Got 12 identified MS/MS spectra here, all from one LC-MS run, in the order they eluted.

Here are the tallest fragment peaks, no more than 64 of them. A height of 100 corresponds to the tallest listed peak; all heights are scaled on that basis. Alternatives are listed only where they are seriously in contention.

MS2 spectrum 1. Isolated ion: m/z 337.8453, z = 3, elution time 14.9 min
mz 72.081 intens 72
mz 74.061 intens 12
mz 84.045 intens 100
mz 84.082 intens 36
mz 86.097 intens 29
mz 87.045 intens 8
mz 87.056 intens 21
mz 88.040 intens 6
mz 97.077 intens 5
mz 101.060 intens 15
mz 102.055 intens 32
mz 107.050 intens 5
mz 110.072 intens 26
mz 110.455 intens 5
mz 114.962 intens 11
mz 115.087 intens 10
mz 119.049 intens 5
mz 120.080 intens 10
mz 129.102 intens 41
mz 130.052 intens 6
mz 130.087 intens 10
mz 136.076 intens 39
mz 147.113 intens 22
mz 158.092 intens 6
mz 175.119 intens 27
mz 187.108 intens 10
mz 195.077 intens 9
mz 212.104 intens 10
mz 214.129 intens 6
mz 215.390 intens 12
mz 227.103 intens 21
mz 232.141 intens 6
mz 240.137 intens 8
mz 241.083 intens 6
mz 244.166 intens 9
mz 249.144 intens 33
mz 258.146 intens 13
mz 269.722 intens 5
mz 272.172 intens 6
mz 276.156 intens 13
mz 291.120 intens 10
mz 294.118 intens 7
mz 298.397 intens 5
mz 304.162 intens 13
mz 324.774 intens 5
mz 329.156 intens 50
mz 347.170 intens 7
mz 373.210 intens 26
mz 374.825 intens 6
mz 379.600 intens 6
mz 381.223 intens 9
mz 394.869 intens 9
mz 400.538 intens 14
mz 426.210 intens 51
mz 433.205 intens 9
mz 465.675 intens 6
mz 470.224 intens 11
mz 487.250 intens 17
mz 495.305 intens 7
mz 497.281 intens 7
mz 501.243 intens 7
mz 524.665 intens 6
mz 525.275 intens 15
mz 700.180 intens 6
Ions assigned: {"V immonium": 72.081, "y1++": 74.061, "E-H2O immonium": 84.045, "K-NH3 immonium": 84.082, "N immonium": 87.056, "D immonium": 88.040, "E immonium": 102.055, "y1-H2O": 129.102, "y1-NH3": 130.087, "y1": 147.113, "y3++": 187.108, "b2": 214.129, "y2-H2O": 258.146, "y2": 276.156, "b3": 329.156, "y3": 373.210, "b4": 426.210, "b8++": 433.205, "y4-NH3": 470.224, "y4": 487.250, "a5": 497.281, "b5": 525.275}
Proposed peptide: GRDPVNPEK (confidence 0.99)
Mass error: -0.4 ppm | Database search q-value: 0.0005 | Protein's organism: Homo sapiens | Residues the ladder does not order: G1-R2

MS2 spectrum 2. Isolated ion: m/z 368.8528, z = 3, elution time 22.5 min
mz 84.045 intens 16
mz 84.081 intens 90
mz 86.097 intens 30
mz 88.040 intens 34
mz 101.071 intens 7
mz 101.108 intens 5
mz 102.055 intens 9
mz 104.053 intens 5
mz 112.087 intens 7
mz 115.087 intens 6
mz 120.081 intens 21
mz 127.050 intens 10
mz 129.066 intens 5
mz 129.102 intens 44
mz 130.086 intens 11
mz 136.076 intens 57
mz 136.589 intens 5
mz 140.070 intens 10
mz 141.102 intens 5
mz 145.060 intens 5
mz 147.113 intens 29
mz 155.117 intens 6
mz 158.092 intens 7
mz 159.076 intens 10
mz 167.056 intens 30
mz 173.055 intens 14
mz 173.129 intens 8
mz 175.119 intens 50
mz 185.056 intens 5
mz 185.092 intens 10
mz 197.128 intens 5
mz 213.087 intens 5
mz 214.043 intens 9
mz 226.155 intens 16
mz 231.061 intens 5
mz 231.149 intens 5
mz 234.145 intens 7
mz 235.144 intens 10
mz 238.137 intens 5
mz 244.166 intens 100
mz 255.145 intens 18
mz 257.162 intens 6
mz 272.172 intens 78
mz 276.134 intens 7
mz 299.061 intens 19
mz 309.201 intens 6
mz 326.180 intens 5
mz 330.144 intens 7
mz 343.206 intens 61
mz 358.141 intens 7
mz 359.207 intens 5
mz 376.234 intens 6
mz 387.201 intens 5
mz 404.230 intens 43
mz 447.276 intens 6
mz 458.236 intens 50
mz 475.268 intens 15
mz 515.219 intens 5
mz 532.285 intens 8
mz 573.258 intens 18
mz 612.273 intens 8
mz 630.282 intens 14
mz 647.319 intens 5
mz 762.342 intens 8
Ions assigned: {"a2": 101.071, "R-NH3 immonium": 112.087, "b2": 129.066, "Y immonium": 136.076, "y2++": 136.589, "y1-NH3": 158.092, "y1": 175.119, "y2-NH3": 255.145, "y2": 272.172, "y3-NH3": 326.180, "y3": 343.206, "y7-H2O++": 387.201, "b8": 762.342}
Proposed peptide: AGNATYPSAPR (confidence 0.85); alternatively anything else (confidence 0.15)
Mass error: +0.5 ppm | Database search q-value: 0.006 | Protein's organism: Homo sapiens | Residues the ladder does not order: A1-G2, N3-S8

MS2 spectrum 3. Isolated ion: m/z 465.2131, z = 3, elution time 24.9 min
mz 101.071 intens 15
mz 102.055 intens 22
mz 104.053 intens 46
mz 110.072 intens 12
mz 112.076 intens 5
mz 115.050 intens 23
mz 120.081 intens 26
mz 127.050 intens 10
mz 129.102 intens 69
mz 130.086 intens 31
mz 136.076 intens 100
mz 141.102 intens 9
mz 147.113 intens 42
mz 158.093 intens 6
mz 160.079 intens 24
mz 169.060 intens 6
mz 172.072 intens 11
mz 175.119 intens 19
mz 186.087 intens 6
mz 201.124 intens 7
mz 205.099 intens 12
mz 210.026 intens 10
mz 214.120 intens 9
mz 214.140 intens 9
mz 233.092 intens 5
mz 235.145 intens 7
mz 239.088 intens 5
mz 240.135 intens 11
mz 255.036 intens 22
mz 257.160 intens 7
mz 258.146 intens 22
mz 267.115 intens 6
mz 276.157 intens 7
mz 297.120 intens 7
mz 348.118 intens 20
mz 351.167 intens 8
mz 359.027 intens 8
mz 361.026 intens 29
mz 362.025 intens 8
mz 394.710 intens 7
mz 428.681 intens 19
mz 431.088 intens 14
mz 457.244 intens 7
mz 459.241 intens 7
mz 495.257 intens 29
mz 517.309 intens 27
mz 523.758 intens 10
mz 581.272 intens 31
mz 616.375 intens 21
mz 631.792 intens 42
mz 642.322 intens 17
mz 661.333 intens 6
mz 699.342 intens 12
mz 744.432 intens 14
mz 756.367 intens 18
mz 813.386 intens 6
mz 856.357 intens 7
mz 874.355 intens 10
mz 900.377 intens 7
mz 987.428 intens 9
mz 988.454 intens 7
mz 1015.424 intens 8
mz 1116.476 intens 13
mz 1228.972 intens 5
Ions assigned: {"E immonium": 102.055, "M immonium": 104.053, "y1-H2O": 129.102, "y1-NH3": 130.086, "y1": 147.113, "a2": 205.099, "b2": 233.092, "y2-H2O": 258.146, "y2": 276.157, "b3": 348.118, "y6++": 394.710, "y7++": 459.241, "y8++": 523.758, "y9++": 581.272, "y10++": 631.792}
Proposed peptide: MTDEERNELEK (confidence 0.99)
Mass error: -1.2 ppm | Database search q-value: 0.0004 | Protein's organism: Homo sapiens | Residues the ladder does not order: R6-L9

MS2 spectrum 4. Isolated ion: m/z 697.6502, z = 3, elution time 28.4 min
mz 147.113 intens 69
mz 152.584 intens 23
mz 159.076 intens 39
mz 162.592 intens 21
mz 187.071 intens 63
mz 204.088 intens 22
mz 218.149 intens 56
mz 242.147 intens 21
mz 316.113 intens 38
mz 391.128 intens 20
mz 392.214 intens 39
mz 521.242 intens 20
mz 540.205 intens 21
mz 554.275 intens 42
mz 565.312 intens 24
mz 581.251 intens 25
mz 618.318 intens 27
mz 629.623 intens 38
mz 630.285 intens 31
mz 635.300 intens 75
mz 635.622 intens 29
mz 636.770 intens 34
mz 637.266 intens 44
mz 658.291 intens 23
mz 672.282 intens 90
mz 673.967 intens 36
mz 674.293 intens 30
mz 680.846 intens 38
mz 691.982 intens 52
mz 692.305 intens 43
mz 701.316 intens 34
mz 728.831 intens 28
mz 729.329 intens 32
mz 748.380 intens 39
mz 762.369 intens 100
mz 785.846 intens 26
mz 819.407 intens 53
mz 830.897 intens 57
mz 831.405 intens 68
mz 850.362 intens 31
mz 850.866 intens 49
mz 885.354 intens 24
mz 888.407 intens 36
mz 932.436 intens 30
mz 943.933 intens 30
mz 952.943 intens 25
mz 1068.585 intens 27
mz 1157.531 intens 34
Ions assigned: {"y1": 147.113, "a2": 159.076, "b2": 187.071, "y2": 218.149, "b3": 316.113, "y4": 392.214, "y6": 635.300, "b10++": 636.770, "b10++ M+1": 637.266, "b11++": 672.282, "y17+++": 673.967, "y12++": 680.846, "precursor-NH3+++": 691.982, "b12++": 728.831, "b12++ M+1": 729.329, "y7": 748.380, "y13++": 762.369, "b13++": 785.846, "y8": 819.407, "y14++": 830.897, "y14++ M+1": 831.405, "b14++": 850.362, "b14++ M+1": 850.866, "y15++": 888.407, "y16-H2O++": 943.933, "y16++": 952.943}
Proposed peptide: ADEDHYREQQALNESSAK (confidence 0.99)
Mass error: -0.6 ppm | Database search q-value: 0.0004 | Protein's organism: Homo sapiens | Residues the ladder does not order: R7-Q10

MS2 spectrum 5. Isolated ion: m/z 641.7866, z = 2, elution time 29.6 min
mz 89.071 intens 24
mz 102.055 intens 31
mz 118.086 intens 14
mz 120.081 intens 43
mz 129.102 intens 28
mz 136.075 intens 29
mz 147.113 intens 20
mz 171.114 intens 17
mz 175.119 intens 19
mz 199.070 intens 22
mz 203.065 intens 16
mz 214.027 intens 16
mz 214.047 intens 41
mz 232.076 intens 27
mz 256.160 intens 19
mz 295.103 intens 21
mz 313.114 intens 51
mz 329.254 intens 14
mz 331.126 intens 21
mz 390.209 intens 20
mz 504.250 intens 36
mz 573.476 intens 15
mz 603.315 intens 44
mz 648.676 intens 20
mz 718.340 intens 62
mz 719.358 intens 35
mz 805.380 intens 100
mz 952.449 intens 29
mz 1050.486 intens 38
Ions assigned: {"a1": 102.055, "F immonium": 120.081, "y1": 175.119, "b2-H2O": 199.070, "internal SD": 203.065, "b3-H2O": 313.114, "b3": 331.126, "y3": 390.209, "y4": 504.250, "y5": 603.315, "y6": 718.340, "y7": 805.380, "y8": 952.449}
Proposed peptide: ESNFSDVNTNR (confidence 0.99)
Mass error: +0.1 ppm | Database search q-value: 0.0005 | Protein's organism: Homo sapiens | Residues the ladder does not order: E1-N3, T9-N10

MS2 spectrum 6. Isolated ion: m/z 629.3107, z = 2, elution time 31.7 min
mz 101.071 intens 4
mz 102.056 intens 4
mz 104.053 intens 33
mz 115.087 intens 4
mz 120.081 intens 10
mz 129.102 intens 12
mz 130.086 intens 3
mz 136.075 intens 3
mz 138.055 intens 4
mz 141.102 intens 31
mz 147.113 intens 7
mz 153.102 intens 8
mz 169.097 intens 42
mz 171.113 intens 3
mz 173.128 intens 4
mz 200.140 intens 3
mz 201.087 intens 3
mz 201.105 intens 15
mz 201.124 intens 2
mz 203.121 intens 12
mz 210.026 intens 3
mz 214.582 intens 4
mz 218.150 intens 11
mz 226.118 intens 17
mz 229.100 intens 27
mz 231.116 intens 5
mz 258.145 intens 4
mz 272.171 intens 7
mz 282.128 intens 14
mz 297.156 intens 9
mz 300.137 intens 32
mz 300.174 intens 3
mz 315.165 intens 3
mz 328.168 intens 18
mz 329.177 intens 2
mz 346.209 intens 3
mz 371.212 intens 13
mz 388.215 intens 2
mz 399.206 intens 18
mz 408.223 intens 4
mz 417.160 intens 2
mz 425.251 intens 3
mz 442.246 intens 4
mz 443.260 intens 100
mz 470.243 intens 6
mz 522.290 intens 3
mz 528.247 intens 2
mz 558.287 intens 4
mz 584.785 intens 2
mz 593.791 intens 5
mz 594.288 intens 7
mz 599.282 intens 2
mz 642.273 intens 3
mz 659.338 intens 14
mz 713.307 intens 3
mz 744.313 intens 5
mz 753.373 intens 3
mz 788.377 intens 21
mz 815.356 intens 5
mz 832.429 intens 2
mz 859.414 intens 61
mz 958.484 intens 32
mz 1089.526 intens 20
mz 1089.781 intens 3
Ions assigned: {"Q immonium": 101.071, "M immonium": 104.053, "y1-H2O": 129.102, "y1-NH3": 130.086, "y1": 147.113, "y2-H2O": 200.140, "a2": 201.105, "y2-NH3": 201.124, "y2": 218.150, "b2": 229.100, "internal PQA": 297.156, "y3": 346.209, "y4-H2O": 425.251, "y4": 443.260, "b8": 815.356}
Proposed peptide: MPTPDATTPQAK (confidence 0.90)
Mass error: -0.2 ppm | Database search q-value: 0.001 | Protein's organism: Homo sapiens | Residues the ladder does not order: M1-P2, T3-T8

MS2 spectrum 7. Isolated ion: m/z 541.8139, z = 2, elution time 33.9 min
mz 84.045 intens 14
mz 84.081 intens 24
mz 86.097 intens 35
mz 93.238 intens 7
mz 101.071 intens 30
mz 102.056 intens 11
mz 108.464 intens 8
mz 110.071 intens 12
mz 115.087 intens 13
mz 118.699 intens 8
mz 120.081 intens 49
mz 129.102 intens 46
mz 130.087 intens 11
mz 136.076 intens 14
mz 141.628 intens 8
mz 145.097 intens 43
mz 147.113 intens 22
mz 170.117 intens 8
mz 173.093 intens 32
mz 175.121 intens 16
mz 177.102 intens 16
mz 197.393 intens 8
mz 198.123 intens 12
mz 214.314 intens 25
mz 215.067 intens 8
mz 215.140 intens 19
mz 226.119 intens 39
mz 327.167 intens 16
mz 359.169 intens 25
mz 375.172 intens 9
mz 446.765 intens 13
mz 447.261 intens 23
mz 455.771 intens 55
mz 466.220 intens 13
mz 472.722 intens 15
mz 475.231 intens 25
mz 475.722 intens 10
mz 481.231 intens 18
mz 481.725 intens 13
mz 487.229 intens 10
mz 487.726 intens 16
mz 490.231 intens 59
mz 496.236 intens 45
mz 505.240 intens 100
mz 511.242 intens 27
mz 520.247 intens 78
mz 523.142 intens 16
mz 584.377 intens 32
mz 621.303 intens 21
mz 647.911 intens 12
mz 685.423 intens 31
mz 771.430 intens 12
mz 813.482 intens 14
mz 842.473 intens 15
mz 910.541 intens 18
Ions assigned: {"Q-NH3 immonium": 84.045, "K-NH3 immonium": 84.081, "L/I immonium": 86.097, "Q immonium": 101.071, "y1-H2O": 129.102, "y1-NH3": 130.087, "a2": 145.097, "y1": 147.113, "b2": 173.093, "internal PQT": 327.167, "y8-H2O++": 446.765, "y8-NH3++": 447.261, "y8++": 455.771, "y5": 584.377, "y6": 685.423, "y7": 813.482, "y8": 910.541}
Proposed peptide: TAPQTPVLQK (confidence 0.99)
Mass error: +0.1 ppm | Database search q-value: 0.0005 | Protein's organism: Homo sapiens | Residues the ladder does not order: T1-A2, P6-Q9

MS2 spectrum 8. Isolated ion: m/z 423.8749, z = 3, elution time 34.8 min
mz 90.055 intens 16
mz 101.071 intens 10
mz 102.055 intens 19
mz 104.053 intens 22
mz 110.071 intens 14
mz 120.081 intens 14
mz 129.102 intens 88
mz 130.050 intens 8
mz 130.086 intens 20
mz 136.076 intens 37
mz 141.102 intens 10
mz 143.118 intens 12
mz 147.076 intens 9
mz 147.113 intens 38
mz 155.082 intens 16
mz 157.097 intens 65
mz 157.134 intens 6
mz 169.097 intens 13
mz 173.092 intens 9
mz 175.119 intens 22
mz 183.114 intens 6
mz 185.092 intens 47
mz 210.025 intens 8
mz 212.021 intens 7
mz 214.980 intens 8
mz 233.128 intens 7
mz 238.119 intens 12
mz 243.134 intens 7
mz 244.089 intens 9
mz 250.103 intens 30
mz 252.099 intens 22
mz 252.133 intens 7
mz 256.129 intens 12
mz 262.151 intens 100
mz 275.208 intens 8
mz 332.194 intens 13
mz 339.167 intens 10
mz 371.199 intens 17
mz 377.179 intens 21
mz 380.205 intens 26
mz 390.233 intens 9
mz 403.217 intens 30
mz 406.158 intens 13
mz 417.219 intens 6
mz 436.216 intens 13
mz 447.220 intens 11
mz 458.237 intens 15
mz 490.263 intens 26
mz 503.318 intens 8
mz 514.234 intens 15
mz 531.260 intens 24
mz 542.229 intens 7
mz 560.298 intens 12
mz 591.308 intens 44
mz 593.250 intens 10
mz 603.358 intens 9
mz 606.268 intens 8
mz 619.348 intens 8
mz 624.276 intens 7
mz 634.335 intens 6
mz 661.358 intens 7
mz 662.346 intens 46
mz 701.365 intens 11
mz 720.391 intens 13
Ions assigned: {"F immonium": 120.081, "Y immonium": 136.076, "y1": 175.119, "y2": 262.151, "y3": 377.179, "y4": 490.263}
Proposed peptide: YSLDFGPLDSR (confidence 0.90)
Mass error: -0.7 ppm | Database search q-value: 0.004 | Protein's organism: Homo sapiens | Residues the ladder does not order: Y1-P7

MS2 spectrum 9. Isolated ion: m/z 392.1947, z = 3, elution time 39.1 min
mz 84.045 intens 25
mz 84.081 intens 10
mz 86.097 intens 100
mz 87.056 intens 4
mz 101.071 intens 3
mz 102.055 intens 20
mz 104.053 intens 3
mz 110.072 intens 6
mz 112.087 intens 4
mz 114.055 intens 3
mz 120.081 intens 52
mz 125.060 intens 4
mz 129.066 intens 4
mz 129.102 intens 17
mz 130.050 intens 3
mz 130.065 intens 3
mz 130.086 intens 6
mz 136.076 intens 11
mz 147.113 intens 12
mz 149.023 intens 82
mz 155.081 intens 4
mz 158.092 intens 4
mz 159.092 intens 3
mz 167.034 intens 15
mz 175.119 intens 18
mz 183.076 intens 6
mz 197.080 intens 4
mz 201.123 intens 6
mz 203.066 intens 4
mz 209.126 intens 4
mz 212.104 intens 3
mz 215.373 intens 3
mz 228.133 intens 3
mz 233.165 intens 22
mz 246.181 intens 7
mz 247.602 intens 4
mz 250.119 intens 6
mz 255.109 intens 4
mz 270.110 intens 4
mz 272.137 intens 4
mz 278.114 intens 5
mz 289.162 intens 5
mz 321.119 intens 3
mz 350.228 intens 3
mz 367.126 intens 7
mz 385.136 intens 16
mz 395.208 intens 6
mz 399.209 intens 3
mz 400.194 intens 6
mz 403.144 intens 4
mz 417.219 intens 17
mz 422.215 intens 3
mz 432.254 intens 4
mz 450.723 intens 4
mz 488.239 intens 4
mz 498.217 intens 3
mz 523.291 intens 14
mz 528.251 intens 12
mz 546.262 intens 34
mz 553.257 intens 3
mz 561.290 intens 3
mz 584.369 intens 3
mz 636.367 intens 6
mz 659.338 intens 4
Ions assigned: {"E-H2O immonium": 84.045, "L/I immonium": 86.097, "N immonium": 87.056, "Q immonium": 101.071, "a1": 102.055, "R-NH3 immonium": 112.087, "y1-NH3": 158.092, "y1": 175.119, "b2-H2O": 183.076, "b3-H2O": 270.110, "y2-NH3": 272.137, "y2": 289.162, "b4-H2O": 385.136, "y3-H2O": 399.209, "y3-NH3": 400.194, "b4": 403.144, "y3": 417.219, "b5-H2O": 498.217, "y4-H2O": 528.251, "y4": 546.262, "y5": 659.338}
Proposed peptide: EASDLLEQNR (confidence 0.99)
Mass error: -0.3 ppm | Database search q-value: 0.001 | Protein's organism: Homo sapiens | Residues the ladder does not order: E1-D4

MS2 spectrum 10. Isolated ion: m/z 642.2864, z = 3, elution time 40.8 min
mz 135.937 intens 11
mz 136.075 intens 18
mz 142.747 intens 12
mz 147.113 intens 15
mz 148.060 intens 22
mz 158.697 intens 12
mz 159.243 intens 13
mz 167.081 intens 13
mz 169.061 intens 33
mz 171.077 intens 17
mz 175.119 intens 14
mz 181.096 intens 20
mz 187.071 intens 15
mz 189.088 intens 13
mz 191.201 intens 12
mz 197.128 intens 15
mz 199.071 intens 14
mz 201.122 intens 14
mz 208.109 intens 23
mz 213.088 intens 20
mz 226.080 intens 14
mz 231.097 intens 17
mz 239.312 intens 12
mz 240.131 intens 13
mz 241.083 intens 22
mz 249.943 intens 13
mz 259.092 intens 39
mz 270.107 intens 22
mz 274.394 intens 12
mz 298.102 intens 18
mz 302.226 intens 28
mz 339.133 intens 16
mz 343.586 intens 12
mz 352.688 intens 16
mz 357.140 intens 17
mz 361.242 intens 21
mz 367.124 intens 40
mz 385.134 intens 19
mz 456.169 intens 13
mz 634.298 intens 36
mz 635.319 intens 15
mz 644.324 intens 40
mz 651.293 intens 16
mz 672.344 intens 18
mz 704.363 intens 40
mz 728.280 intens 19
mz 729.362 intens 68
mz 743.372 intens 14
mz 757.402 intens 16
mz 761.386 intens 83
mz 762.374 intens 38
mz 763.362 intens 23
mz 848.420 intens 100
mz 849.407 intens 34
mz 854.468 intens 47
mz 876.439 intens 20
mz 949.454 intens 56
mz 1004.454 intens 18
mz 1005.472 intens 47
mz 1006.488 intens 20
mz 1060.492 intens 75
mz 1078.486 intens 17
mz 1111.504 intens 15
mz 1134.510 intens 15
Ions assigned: {"y1": 147.113, "b2-H2O": 169.061, "b2": 187.071, "internal GPD": 270.107, "b3-H2O": 298.102, "y6++": 352.688, "internal SGPD": 357.140, "y3": 361.242, "b4-H2O": 385.134, "b5-H2O": 456.169, "y6": 704.363, "b8-H2O": 728.280, "y7-H2O": 743.372, "y7": 761.386, "y8": 848.420, "y9": 949.454, "y10-H2O": 1060.492}
Proposed peptide: EGESASNATETSGPDMTIK (confidence 0.90)
Mass error: +0.3 ppm | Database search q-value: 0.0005 | Protein's organism: Homo sapiens | Residues the ladder does not order: E1-G2, E3-E10, P14-M16, T17-I18

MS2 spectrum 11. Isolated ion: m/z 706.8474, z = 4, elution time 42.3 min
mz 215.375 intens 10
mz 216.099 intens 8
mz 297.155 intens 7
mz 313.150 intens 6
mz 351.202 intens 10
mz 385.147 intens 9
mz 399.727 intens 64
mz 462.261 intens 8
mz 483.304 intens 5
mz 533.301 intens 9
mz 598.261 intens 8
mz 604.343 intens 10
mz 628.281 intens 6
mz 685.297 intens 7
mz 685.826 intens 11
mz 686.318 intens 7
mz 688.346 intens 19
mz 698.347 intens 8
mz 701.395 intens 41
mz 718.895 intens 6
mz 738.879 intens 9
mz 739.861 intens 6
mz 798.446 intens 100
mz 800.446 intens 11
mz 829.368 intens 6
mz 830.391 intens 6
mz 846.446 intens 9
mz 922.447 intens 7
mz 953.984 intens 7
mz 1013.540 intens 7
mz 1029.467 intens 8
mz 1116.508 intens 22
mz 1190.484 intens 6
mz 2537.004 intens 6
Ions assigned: {"internal QS": 216.099, "internal PAQ": 297.155, "internal QSP": 313.150, "y7++": 351.202, "y8++": 399.727, "y4": 462.261, "y5": 533.301, "y6": 604.343, "y14-NH3++": 698.347, "y7": 701.395, "y8": 798.446, "b8": 829.368, "y10": 1013.540, "b10": 1029.467, "b11": 1116.508}
Proposed peptide: TKDQPDGSSLSPAQSPSQSQPPAASSLR (confidence 0.90)
Mass error: -1.1 ppm | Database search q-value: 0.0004 | Protein's organism: Homo sapiens | Residues the ladder does not order: T1-S8, S9-L10, P12-Q18, S19-Q20, S25-R28

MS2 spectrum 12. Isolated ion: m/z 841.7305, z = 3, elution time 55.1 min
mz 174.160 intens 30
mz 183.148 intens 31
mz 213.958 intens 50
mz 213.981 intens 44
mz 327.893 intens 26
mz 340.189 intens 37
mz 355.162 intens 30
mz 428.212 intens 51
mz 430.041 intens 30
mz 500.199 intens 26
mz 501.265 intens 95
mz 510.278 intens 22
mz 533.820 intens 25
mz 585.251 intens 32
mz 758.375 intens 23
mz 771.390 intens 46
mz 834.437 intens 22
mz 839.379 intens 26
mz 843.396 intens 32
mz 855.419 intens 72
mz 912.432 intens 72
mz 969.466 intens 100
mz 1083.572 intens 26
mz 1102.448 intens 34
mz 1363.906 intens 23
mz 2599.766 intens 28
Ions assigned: {"internal PEQ": 355.162, "y8++": 428.212, "internal PGDTE": 500.199, "y4": 501.265, "b6-H2O": 585.251, "y7": 758.375, "y8": 855.419, "y9": 912.432, "y10": 969.466, "b11": 1102.448}
Proposed peptide: VETGSEPGDTEPLELGGPGAEPEQK (confidence 0.90)
Mass error: +1.4 ppm | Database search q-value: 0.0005 | Protein's organism: Homo sapiens | Residues the ladder does not order: V1-E11, P12-L15, G19-E21, P22-K25

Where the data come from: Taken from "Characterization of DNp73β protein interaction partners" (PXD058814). Derived from Homo sapiens. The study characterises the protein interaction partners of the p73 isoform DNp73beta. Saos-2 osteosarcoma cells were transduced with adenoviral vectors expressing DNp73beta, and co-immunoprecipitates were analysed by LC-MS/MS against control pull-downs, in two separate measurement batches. Sample conditions: strain: Saos-2; material: cells; genotype: adenoviral overexpression of DNp73beta; extract: co-immunoprecipitate. Enzyme used for proteolysis: trypsin. Instrument: Q Exactive HF, HCD.